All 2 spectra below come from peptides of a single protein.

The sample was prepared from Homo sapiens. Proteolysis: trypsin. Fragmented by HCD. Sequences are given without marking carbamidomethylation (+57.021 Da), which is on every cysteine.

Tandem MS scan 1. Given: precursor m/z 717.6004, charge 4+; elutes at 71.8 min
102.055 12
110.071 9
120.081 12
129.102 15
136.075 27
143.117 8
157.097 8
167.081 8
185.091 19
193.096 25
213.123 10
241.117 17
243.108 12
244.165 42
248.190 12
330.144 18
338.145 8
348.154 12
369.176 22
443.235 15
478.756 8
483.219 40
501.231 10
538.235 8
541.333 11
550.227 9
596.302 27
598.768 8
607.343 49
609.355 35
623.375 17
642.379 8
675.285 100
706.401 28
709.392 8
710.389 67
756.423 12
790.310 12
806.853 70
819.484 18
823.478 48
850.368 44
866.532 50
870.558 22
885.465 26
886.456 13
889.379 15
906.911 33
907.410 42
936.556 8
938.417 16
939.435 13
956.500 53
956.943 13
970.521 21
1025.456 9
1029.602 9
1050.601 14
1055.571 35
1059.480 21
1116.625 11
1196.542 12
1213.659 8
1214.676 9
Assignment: KEGLLTNEAVLSPGMMHGIVDPENCR
Match confidence: almost certain, 99%
Assignments: 102.055 (Imm-E); 110.071 (Imm-H); 241.117 (b2-NH3); 338.145 (y5 2+); 443.235 (b8 2+); 478.756 (b9 2+); 538.235 (y14 3+); 541.333 (b5); 642.379 (b6); 675.285 (y5); 756.423 (b7); 790.310 (y6); 806.853 (y14 2+); 850.368 (y15 2+); 885.465 (b8); 889.379 (y7); 906.911 (y16 2+); 907.410 (y16 2+ isotope); 956.500 (b9); 1055.571 (b10); 1059.480 (y9); 1196.542 (y10)

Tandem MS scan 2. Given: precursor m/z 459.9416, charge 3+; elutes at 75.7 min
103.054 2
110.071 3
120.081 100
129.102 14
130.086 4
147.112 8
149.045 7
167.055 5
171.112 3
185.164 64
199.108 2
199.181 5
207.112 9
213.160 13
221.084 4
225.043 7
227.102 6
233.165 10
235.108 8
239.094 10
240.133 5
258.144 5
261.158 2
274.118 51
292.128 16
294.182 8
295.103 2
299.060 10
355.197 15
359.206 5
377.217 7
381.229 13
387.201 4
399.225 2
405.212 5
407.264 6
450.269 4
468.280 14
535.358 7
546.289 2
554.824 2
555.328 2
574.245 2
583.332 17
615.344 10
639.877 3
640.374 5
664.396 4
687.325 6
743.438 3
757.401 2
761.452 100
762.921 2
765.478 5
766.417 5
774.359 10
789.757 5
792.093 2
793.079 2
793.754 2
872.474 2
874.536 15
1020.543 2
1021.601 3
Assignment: VLGSFLPEKLFK
Match confidence: almost certain, 99%
Assignments: 120.081 (Imm-F); 129.102 (y1-H2O); 130.086 (y1-NH3); 147.112 (y1); 171.112 (LG internal); 185.164 (a2); 199.108 (PE-CO internal); 207.112 (SF-CO internal); 213.160 (b2); 227.102 (PE internal); 233.165 (FL-CO internal); 235.108 (SF internal); 240.133 (EK-H2O internal); 258.144 (EK internal); 261.158 (FL internal); 274.118 (GSF-H2O internal); 292.128 (GSF internal); 294.182 (y2); 355.197 (PEK internal); 381.229 (y6 2+); 405.212 (LGSF internal); 407.264 (y3); 468.280 (LPEK internal); 535.358 (y4); 554.824 (y9 2+); 555.328 (y9 2+ isotope); 583.332 (y10 2+); 615.344 (PEKLF internal); 639.877 (y11 2+); 664.396 (y5); 743.438 (y6-H2O); 761.452 (y6); 874.536 (y7); 1021.601 (y8)

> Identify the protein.
Microtubule-actin cross-linking factor 1, isoforms 1/2/3/4/5 (MACF1, Q9UPN3).